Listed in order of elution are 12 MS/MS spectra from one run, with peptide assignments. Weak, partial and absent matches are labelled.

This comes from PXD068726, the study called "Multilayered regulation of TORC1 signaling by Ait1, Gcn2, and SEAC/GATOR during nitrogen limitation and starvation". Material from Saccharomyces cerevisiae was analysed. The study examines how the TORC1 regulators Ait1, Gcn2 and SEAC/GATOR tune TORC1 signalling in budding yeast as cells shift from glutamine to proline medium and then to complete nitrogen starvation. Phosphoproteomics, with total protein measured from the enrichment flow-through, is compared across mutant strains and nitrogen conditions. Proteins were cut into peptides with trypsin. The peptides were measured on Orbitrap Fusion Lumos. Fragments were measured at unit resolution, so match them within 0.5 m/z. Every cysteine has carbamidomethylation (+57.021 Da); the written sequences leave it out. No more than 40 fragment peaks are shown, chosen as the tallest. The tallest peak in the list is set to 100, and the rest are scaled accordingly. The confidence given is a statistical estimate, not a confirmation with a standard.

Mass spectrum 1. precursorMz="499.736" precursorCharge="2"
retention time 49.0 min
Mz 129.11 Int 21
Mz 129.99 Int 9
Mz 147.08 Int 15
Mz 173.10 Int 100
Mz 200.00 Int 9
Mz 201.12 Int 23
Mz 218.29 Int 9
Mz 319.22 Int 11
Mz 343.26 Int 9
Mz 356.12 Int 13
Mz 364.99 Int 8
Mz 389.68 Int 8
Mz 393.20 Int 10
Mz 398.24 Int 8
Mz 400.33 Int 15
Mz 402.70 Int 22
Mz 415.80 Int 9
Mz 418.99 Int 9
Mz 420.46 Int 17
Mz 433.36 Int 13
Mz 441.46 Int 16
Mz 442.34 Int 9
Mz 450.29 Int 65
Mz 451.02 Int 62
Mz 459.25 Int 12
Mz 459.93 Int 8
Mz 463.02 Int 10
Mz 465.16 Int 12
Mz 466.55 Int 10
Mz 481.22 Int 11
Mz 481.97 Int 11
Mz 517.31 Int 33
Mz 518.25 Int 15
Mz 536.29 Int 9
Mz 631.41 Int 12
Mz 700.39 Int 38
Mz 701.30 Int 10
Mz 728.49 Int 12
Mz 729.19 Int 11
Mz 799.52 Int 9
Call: TVS[+79.9663]NPTTAK, good
Peak assignments:
y1-H2O 129.11
y1 147.08
a2 173.10
b2 201.12
y2 218.29
y3 319.22
precursor-H3PO4^2 450.29
b4-NH3 465.16
b5-H3PO4 481.22
y5 517.31
y5 iso1 518.25
y6 631.41
y7-H3PO4 700.39
y7-H3PO4 iso1 701.30
y8-H3PO4 799.52

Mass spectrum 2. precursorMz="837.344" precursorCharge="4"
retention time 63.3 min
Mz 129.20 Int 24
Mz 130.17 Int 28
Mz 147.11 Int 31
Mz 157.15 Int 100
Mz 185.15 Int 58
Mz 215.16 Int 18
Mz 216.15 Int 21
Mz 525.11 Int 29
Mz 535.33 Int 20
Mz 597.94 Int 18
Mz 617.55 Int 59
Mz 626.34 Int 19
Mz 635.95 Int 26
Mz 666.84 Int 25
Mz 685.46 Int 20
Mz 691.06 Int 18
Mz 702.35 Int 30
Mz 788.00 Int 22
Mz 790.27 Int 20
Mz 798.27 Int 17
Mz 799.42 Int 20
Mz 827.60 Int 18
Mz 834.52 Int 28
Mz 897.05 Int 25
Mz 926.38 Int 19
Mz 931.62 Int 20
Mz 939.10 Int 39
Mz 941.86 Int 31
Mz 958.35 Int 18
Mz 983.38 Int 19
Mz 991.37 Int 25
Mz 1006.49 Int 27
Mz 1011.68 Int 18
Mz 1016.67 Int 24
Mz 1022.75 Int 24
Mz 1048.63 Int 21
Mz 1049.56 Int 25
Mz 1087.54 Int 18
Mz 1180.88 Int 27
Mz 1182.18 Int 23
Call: ALENNTNMHDQVSQACS[+79.9663]DSDRDQDSTAEK, tentative or ALENNTNMHDQVSQACSDS[+79.9663]DRDQDSTAEK, speculative or ALENNTNMHDQVS[+79.9663]QACSDSDRDQDSTAEK, speculative
Peak assignments, taking the likeliest candidate:
y1-H2O 129.20
y1-NH3 130.17
y1 147.11
a2 157.15
b2 185.15
y5 535.33
b6-NH3 or y11^2 626.34
y14-H3PO4^2 798.27
b15^2 827.60
b17-H3PO4^2 941.86
b17^2 or y18-H3PO4^2 991.37
b18^2 1048.63
y9 1049.56

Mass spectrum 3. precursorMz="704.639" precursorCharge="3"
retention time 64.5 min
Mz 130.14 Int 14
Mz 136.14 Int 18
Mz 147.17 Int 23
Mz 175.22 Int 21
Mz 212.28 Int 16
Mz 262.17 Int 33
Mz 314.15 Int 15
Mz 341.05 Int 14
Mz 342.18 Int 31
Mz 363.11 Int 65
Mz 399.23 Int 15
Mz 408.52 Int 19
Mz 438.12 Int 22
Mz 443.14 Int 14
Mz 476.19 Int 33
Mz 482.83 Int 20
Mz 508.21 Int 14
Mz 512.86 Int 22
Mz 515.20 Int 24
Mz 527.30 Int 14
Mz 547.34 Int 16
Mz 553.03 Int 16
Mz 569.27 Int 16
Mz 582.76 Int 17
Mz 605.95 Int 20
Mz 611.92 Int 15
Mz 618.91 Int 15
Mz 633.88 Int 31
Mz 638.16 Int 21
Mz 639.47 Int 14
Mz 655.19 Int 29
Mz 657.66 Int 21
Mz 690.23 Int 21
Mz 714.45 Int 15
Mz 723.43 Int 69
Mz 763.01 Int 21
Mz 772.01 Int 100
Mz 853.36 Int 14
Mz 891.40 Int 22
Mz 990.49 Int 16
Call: S[+79.9663]TTSLPPENDHYYQHSR, speculative or ST[+79.9663]TSLPPENDHYYQHSR, speculative or STTS[+79.9663]LPPENDHYYQHSR, speculative or STT[+79.9663]SLPPENDHYYQHSR, speculative
Peak assignments, taking the likeliest candidate:
immonium Y 136.14
y1 175.22
y2 262.17
a3 342.18
y3 399.23
y11^3 482.83
b10-H3PO4^2 512.86
y12^3 515.20
y4 527.30
b6-H3PO4 569.27
y5 690.23
y11-H2O^2 714.45
y11^2 723.43
y12-H2O^2 763.01
y12^2 772.01
y6 853.36
y7 990.49

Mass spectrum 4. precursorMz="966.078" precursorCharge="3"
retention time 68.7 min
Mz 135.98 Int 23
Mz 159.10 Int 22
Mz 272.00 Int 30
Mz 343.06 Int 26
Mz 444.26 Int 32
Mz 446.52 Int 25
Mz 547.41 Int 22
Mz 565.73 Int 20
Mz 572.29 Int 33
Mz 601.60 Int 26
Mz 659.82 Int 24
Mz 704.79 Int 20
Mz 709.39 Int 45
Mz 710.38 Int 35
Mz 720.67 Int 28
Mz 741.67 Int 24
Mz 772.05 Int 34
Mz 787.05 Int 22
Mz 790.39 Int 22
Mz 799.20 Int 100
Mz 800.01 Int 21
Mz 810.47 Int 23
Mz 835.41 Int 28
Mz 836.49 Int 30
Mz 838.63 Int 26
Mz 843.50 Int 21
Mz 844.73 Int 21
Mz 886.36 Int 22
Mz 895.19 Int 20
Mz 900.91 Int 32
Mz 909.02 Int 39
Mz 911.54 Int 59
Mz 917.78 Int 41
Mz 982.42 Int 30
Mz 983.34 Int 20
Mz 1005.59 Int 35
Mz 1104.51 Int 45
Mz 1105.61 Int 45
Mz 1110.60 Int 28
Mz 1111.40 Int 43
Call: SAGDDNLS[+79.9663]GHS[+79.9663]VPSSGSAQATTHQTAPR, speculative or SAGDDNLS[+79.9663]GHSVPSS[+79.9663]GSAQATTHQTAPR, speculative or SAGDDNLS[+79.9663]GHSVPS[+79.9663]SGSAQATTHQTAPR, speculative or SAGDDNLS[+79.9663]GHSVPSSGS[+79.9663]AQATTHQTAPR, speculative
Peak assignments, taking the likeliest candidate:
b2 159.10
y2 272.00
y3 343.06
y4 444.26
y5 572.29
b12-H3PO4^2 or b11^2 601.60
y6 709.39
y16^2 799.20
y7 810.47
b18-H3PO4^2 844.73
b19-H3PO4^2 909.02
y8 911.54
y9 982.42
y9 iso1 983.34
y10 1110.60

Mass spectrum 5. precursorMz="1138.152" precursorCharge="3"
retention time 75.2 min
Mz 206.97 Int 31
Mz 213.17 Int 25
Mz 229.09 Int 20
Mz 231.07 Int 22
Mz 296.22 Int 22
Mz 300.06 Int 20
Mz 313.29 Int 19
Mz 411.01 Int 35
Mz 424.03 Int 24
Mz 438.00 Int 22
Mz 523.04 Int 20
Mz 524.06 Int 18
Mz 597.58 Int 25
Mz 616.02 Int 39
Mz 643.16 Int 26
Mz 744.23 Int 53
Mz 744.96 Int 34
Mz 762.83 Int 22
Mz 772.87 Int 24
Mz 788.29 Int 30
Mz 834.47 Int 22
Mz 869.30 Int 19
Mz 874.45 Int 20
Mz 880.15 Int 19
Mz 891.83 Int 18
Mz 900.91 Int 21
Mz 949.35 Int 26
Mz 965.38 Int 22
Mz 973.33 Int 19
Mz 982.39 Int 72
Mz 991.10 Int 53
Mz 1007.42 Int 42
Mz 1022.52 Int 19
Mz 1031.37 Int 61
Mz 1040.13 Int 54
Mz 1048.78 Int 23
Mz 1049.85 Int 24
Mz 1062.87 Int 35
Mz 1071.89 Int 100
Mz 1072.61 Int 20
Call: KQQHRPVPATSAGEPTDET[+79.9663]EPES[+79.9663]DTEVETS, speculative or KQQHRPVPATSAGEPTDET[+79.9663]EPESDT[+79.9663]EVETS, speculative or KQQHRPVPATSAGEPTDETEPES[+79.9663]DT[+79.9663]EVETS, speculative or KQQHRPVPATSAGEPT[+79.9663]DETEPES[+79.9663]DTEVETS, speculative
Peak assignments, taking the likeliest candidate:
y2 206.97
a2 229.09
b7^2 438.00
b11^2 616.02
b14^2 744.23
b16-H2O^2 834.47
b7 874.45
b17^2 900.91
b18^2 965.38
b19-H3PO4^2 1007.42
b20-H3PO4^2 1071.89

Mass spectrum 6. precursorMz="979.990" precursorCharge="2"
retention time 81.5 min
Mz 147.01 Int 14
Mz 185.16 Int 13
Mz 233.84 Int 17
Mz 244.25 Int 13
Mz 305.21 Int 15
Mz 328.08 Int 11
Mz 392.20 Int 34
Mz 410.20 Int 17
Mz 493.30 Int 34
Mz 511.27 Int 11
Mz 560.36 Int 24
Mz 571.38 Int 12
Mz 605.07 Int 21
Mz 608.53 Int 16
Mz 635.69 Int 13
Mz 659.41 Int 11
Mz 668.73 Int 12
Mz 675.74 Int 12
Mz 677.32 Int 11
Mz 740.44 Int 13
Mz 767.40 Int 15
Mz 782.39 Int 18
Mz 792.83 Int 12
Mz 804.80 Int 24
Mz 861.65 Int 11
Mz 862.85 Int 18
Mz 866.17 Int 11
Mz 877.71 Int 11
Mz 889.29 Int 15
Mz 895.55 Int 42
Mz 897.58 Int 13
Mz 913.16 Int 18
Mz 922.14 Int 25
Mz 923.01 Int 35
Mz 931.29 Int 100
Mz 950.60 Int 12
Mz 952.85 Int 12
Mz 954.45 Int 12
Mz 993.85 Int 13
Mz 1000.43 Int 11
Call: RALS[+79.9663]TASLISSNGQTSASK, tentative or RALST[+79.9663]ASLISSNGQTSASK, speculative or RALSTAS[+79.9663]LISSNGQTSASK, speculative or RALSTASLISS[+79.9663]NGQTSASK, speculative
Peak assignments, taking the likeliest candidate:
y1 147.01
y3 305.21
y4 392.20
b4-H3PO4 410.20
y5 493.30
b5-H3PO4 511.27
b7 767.40
b8-H3PO4 782.39
b9-H3PO4 895.55
precursor-H3PO4^2 931.29

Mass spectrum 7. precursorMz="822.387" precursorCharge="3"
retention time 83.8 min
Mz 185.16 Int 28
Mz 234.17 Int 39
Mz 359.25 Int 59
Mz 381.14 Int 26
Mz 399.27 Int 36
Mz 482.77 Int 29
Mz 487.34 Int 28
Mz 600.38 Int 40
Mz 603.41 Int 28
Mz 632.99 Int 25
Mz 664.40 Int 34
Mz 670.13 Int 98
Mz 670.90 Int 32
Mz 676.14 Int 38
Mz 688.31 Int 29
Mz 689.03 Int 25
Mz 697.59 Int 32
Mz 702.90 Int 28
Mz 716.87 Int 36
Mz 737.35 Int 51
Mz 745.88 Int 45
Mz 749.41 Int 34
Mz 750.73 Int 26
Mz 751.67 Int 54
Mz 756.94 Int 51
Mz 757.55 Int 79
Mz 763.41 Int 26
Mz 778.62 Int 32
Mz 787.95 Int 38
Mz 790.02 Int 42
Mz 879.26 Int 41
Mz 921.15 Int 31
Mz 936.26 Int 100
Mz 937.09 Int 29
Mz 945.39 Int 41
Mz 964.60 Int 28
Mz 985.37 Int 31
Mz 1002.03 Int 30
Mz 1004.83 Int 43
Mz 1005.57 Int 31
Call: NFHNLS[+79.9663]QRS[+79.9663]SAVNLHLQPSR, tentative or NFHNLS[+79.9663]QRSS[+79.9663]AVNLHLQPSR, tentative or NFHNLSQRS[+79.9663]S[+79.9663]AVNLHLQPSR, speculative
Peak assignments, taking the likeliest candidate:
a2 234.17
y3 359.25
b3-H2O 381.14
b3 399.27
y8^2 482.77
y4 487.34
y5 600.38
y6 737.35
b12^2 751.67
precursor-H3PO4^3 790.02
y8 964.60

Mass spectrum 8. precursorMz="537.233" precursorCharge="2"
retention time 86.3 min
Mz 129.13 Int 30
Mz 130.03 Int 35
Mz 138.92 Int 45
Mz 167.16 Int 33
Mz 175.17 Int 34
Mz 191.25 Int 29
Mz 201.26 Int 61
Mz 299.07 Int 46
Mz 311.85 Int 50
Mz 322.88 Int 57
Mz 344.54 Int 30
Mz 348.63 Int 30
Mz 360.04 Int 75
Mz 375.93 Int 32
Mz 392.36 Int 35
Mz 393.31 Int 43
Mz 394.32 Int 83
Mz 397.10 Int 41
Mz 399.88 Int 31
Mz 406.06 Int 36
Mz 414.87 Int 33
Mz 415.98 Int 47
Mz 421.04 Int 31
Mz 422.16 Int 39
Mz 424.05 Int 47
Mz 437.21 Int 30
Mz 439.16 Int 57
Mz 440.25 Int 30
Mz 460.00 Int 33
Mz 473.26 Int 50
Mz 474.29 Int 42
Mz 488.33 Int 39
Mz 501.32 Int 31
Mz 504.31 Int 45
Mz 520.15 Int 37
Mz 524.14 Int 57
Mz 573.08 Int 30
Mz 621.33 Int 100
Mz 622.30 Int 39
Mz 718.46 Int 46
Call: TSS[+79.9663]PPMFAR, tentative or T[+79.9663]SSPPMFAR, speculative or TS[+79.9663]SPPMFAR, speculative
Peak assignments, taking the likeliest candidate:
y1 175.17
y3 393.31
precursor-H3PO4^2 488.33
y4 524.14
y5 621.33
y5 iso1 622.30
y6 718.46

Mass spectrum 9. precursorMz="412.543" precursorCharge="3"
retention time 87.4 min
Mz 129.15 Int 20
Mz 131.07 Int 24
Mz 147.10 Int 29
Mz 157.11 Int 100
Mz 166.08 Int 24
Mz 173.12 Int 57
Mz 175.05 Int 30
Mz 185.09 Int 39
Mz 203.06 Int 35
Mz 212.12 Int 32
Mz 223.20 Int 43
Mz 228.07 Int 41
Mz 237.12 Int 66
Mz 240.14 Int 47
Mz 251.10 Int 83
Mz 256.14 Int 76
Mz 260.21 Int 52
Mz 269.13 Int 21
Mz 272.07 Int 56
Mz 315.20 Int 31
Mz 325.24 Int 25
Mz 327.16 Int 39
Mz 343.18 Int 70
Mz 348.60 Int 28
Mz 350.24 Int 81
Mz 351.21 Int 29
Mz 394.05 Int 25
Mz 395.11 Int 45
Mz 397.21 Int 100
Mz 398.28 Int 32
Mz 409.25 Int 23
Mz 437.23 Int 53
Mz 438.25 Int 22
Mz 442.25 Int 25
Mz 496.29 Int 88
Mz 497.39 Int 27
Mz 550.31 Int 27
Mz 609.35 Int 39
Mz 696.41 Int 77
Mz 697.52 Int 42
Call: SDS[+79.9663]AVSIVHLK, fair or S[+79.9663]DSAVSIVHLK, speculative
Peak assignments, taking the likeliest candidate:
y1-H2O 129.15
y2^2 131.07
y1 147.10
a2 175.05
b2 203.06
y2 260.21
b3-H3PO4 272.07
y6^2 348.60
y3 397.21
b5-H3PO4 442.25
y4 496.29
y4 iso1 497.39
y5 609.35
y6 696.41
y6 iso1 697.52

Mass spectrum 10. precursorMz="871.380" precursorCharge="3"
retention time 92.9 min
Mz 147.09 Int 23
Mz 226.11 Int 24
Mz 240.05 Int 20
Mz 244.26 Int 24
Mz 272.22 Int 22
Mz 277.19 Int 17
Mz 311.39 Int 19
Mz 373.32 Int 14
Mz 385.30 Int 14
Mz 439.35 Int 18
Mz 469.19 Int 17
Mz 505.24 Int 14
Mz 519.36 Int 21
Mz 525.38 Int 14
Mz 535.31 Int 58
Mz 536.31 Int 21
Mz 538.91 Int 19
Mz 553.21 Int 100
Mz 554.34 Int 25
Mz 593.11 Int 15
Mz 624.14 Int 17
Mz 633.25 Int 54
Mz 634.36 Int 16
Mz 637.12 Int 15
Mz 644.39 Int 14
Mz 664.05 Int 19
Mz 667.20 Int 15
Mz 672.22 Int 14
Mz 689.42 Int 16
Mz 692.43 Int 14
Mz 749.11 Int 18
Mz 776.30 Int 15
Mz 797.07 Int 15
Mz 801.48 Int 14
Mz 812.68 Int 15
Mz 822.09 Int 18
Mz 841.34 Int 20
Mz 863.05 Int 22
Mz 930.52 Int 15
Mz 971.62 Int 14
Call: SSSSTSLNSHSPLM[+15.9949]TAMEDPPS[+79.9663]PR, speculative or S[+79.9663]SSSTSLNSHSPLM[+15.9949]TAMEDPPSPR, speculative or SSSSTSLNSHS[+79.9663]PLM[+15.9949]TAMEDPPSPR, speculative or SSSSTS[+79.9663]LNSHSPLM[+15.9949]TAMEDPPSPR, speculative
Peak assignments, taking the likeliest candidate:
a2 147.09
y2 272.22
y3 or y7^2 439.35
b6-H2O or y4-NH3 519.36
y5-H3PO4 535.31
y5 633.25
y5 iso1 634.36

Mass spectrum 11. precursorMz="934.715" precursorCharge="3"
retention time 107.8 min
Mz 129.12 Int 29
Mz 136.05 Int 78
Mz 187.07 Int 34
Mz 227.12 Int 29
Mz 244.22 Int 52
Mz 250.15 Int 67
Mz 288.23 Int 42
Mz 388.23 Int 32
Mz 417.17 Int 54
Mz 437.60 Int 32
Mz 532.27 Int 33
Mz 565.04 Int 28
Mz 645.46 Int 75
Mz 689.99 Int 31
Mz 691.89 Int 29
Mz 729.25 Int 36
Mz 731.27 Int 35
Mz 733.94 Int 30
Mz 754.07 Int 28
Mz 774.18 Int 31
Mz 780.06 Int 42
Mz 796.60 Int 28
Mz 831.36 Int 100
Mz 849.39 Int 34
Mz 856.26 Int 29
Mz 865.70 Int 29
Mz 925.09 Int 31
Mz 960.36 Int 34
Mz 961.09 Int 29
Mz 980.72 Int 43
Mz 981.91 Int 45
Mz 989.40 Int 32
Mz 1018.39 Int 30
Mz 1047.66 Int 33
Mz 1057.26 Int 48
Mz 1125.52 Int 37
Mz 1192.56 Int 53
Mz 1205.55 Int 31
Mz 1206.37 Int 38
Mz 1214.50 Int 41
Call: NYAGGRDEFDEEEYS[+79.9663]EGELDEIR, fair or NY[+79.9663]AGGRDEFDEEEYSEGELDEIR, speculative or NYAGGRDEFDEEEY[+79.9663]SEGELDEIR, speculative
Peak assignments, taking the likeliest candidate:
immonium Y 136.05
a2 250.15
y2 288.23
y3 417.17
y4 532.27
y5 645.46
y6 774.18
y7 831.36
y8 960.36
b10 1125.52
y10-H3PO4 1192.56

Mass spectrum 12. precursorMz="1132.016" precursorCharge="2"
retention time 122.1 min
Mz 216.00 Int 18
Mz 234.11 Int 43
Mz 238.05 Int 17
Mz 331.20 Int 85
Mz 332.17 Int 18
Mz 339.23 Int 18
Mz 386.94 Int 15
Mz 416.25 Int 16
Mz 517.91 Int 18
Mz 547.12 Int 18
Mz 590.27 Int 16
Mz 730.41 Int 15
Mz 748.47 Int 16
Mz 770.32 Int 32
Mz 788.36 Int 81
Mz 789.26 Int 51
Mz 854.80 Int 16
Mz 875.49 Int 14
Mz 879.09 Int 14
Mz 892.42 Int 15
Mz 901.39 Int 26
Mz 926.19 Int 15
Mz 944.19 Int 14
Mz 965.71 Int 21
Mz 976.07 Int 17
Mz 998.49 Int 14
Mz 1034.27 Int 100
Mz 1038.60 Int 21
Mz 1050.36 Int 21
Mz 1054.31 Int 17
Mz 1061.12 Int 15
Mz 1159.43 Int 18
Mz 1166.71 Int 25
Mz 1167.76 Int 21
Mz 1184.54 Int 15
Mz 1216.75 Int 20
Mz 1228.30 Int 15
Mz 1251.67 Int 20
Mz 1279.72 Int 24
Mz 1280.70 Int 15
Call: T[+79.9663]FSRPAS[+79.9663]LVNEIPSGSEPSK, speculative or T[+79.9663]FS[+79.9663]RPASLVNEIPSGSEPSK, speculative or TFS[+79.9663]RPAS[+79.9663]LVNEIPSGSEPSK, speculative
Peak assignments, taking the likeliest candidate:
y2 234.11
y3 331.20
y5 547.12
y8-H2O 770.32
y8 788.36
y8 iso1 789.26
y17-H3PO4^2 875.49
y9 901.39